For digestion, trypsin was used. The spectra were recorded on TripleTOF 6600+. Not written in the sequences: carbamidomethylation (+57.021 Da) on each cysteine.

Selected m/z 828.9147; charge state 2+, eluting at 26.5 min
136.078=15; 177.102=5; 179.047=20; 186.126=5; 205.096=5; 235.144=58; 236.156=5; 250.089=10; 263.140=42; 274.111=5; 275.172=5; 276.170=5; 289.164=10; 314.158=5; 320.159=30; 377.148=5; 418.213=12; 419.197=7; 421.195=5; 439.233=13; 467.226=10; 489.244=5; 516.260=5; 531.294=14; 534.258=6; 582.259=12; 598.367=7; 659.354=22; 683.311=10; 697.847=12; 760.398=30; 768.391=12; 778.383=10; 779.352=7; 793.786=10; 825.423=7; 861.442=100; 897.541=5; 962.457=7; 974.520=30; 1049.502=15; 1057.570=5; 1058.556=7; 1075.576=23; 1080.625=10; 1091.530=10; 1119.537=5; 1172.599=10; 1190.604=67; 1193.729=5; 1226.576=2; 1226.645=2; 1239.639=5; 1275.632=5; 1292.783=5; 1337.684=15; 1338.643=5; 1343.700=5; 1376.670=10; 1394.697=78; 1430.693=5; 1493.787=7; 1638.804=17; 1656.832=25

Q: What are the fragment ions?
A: 289.164 is y2 +NR, 531.294 is y4 +IE, 659.354 is y5 +Q, 760.398 is y6 +T, 861.442 is y7 +T, 974.520 is y8 +I, 1075.576 is y9 +T, 1190.604 is y10 +D, 1337.684 is y11 +F, 1394.697 is y12 +G, 697.847 is y12(2+), 1493.787 is y13 +V, 263.140 is b2 +YV, 320.159 is b3 +G, 467.226 is b4 +F, 582.259 is b5 +D, 683.311 is b6 +T, 1239.639 is b11, 1057.570 is y9-H2O, 1058.556 is y9-NH3, 1172.599 is y10-H2O, 1376.670 is y12-H2O, 778.383 is b7-H2O, 235.144 is a2, 439.233 is a4, 1656.832 is precursor, 419.197 is int(VGFD), 136.078 is Imm-Y

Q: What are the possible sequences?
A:
1. YVGFDTITTQIENR	0.99

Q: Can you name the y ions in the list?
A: y2, y4, y5, y6, y7, y8, y9, y10, y11, y12 and y13.